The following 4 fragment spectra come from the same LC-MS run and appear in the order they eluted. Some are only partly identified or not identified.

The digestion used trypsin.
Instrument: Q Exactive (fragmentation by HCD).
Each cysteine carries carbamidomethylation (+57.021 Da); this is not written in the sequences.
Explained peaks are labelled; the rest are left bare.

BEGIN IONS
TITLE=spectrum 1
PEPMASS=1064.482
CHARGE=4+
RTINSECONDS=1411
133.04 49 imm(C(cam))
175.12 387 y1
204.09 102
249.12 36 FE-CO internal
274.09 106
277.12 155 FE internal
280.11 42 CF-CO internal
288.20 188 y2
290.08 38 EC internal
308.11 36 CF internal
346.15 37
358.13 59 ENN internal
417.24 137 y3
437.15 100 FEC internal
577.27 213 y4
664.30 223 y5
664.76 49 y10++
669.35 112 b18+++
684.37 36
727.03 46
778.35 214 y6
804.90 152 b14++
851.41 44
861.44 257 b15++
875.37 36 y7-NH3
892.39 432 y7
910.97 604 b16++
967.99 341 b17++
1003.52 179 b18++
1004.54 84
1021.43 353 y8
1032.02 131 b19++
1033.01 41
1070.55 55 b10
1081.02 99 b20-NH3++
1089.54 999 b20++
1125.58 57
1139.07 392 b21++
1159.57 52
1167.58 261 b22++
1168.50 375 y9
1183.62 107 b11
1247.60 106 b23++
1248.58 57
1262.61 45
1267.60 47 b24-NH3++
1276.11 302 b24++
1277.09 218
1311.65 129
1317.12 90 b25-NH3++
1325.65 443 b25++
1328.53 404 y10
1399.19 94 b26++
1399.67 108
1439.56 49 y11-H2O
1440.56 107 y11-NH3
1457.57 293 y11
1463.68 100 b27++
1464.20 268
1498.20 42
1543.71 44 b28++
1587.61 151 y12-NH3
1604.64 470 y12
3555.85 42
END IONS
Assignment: GRLSLQNTAEIQHCLVNAGDVGCGVFECFENNSCEIR at M+1
Confidence: secure, 99%
Theoretical neutral mass: 4252.9147 Da
Intensity explained: 86%
Backbone bonds with an ion: 25 of 36

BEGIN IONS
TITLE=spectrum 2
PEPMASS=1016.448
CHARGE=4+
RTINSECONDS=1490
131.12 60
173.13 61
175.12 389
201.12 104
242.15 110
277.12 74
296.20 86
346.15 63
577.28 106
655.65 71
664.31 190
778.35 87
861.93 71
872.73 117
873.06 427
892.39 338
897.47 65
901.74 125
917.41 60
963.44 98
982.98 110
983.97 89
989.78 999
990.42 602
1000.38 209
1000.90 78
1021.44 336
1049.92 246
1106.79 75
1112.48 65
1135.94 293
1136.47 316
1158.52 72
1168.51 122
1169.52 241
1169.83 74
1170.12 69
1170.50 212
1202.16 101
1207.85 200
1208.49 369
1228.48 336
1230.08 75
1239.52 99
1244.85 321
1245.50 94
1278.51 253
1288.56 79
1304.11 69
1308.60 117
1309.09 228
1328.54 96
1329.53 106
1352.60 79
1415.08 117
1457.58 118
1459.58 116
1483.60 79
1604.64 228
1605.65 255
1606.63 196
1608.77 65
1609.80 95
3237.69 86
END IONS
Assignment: unknown

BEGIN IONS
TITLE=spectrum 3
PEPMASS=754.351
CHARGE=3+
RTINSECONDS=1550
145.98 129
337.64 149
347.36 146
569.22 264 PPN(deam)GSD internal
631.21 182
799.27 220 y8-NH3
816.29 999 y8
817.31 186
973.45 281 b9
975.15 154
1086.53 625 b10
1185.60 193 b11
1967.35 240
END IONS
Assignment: AFGHIFNDALVFLPPN(deam)GSDND
Confidence: uncertain, 50%
Runners-up: AFGHIFNDALVFLPPNGSDN(deam)D [outside chance, 10%]

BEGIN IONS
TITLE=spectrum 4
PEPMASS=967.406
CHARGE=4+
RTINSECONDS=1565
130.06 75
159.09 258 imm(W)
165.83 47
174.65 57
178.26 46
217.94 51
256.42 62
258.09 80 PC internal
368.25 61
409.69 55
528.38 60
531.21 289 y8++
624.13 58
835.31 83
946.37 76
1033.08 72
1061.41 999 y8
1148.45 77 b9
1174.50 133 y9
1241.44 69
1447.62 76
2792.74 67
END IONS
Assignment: CLQGEVDCWPLPCPDVECEFSILPENECCPR at M+1
Confidence: uncertain, 60%